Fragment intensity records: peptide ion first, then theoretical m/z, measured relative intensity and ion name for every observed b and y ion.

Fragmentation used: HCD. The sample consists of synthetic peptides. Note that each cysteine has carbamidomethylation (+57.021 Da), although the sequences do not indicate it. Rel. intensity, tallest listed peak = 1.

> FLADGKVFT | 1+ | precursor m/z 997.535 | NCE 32
<peaks>
m/z: 261.160 | I: 0.390 [b2]
m/z: 267.134 | I: 0.020 [y2]
m/z: 332.197 | I: 0.130 [b3]
m/z: 447.224 | I: 0.240 [b4]
m/z: 494.297 | I: 0.090 [y4]
m/z: 504.245 | I: 0.150 [b5]
m/z: 551.319 | I: 0.120 [y5]
m/z: 632.340 | I: 0.440 [b6]
m/z: 666.346 | I: 0.060 [y6]
m/z: 731.409 | I: 1.000 [b7]
m/z: 737.383 | I: 0.050 [y7]
m/z: 850.467 | I: 0.060 [y8]
m/z: 878.477 | I: 0.310 [b8]
</peaks>

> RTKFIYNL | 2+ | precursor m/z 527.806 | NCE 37
<peaks>
m/z: 132.102 | I: 0.268 [y1]
m/z: 246.145 | I: 0.415 [y2]
m/z: 258.156 | I: 0.390 [b2]
m/z: 267.163 | I: 0.122 [b4(2+)]
m/z: 323.705 | I: 0.146 [b5(2+)]
m/z: 386.251 | I: 0.268 [b3]
m/z: 405.237 | I: 0.073 [b6(2+)]
m/z: 409.208 | I: 0.049 [y3]
m/z: 462.259 | I: 0.073 [b7(2+)]
m/z: 533.319 | I: 0.805 [b4]
m/z: 646.404 | I: 1.000 [b5]
m/z: 809.467 | I: 0.659 [b6]
m/z: 923.510 | I: 0.268 [b7]
</peaks>

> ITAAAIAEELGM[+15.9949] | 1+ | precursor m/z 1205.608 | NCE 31
<peaks>
m/z: 166.053 | I: 0.090 [y1]
m/z: 223.075 | I: 0.240 [y2]
m/z: 286.176 | I: 0.060 [b3]
m/z: 336.159 | I: 0.220 [y3]
m/z: 357.213 | I: 0.200 [b4]
m/z: 428.250 | I: 1.000 [b5]
m/z: 465.201 | I: 0.060 [y4]
m/z: 541.334 | I: 0.400 [b6]
m/z: 594.244 | I: 0.050 [y5]
m/z: 612.372 | I: 0.200 [b7]
m/z: 665.281 | I: 0.140 [y6]
m/z: 741.414 | I: 0.220 [b8]
m/z: 778.365 | I: 0.060 [y7]
m/z: 870.457 | I: 0.280 [b9]
m/z: 983.541 | I: 0.050 [b10]
</peaks>

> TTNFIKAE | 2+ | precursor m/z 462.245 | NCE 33
<peaks>
m/z: 148.060 | I: 0.200 [y1]
m/z: 203.103 | I: 0.470 [b2]
m/z: 219.098 | I: 0.130 [y2]
m/z: 230.642 | I: 0.010 [y4(2+)]
m/z: 304.176 | I: 0.020 [y5(2+)]
m/z: 317.146 | I: 0.090 [b3]
m/z: 347.193 | I: 1.000 [y3]
m/z: 460.277 | I: 0.520 [y4]
m/z: 464.214 | I: 0.070 [b4]
m/z: 577.298 | I: 0.020 [b5]
m/z: 607.345 | I: 0.280 [y5]
m/z: 721.388 | I: 0.390 [y6]
m/z: 822.436 | I: 0.050 [y7]
</peaks>